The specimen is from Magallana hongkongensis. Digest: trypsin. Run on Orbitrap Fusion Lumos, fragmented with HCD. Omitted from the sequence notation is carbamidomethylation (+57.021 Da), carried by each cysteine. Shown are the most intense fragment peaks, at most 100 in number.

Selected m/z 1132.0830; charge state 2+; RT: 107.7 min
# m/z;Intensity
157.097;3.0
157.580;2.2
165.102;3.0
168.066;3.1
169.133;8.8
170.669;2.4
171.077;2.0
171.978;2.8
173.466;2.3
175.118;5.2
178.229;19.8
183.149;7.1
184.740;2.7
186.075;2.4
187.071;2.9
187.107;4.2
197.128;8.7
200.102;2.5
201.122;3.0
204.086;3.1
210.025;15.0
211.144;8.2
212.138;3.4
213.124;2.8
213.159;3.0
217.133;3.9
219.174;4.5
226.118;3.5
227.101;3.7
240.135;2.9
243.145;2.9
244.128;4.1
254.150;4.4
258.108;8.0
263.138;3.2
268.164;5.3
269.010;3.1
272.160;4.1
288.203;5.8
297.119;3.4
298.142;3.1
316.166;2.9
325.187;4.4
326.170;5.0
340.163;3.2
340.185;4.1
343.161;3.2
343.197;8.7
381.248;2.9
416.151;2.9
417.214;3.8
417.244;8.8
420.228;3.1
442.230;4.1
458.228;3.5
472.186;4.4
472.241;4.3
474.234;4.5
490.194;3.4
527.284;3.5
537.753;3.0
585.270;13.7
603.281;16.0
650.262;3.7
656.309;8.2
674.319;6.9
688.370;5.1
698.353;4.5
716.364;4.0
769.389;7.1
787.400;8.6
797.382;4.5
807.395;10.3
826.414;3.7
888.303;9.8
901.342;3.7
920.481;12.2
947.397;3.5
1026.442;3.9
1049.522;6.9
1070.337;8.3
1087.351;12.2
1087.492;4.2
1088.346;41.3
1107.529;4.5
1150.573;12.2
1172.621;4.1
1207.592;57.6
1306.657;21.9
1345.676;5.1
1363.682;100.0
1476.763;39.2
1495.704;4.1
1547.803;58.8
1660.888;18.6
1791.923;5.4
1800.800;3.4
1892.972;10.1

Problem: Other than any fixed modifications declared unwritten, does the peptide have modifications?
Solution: None.

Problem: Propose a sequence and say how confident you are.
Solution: AEGITMIAIGVGTEIFQDELR
Estimated confidence: high, 99%

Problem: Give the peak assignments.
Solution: 157.097 -> int(GV); 175.118 -> y1; 187.071 -> int(EG); 254.150 -> int(GIT-H2O); 258.108 -> b3; 272.160 -> int(GIT); 288.203 -> y2; 316.166 -> int(MIA); 417.214 -> int(TMIA); 417.244 -> y3; 472.241 -> b5; 585.270 -> b6-H2O; 603.281 -> b6; 688.370 -> a7; 698.353 -> b7-H2O; 716.364 -> b7; 769.389 -> b8-H2O; 787.400 -> b8; 807.395 -> y6; 920.481 -> y7; 1049.522 -> y8; 1150.573 -> y9; 1207.592 -> y10; 1306.657 -> y11; 1345.676 -> y12-H2O; 1363.682 -> y12; 1476.763 -> y13; 1547.803 -> y14; 1660.888 -> y15; 1791.923 -> y16; 1892.972 -> y17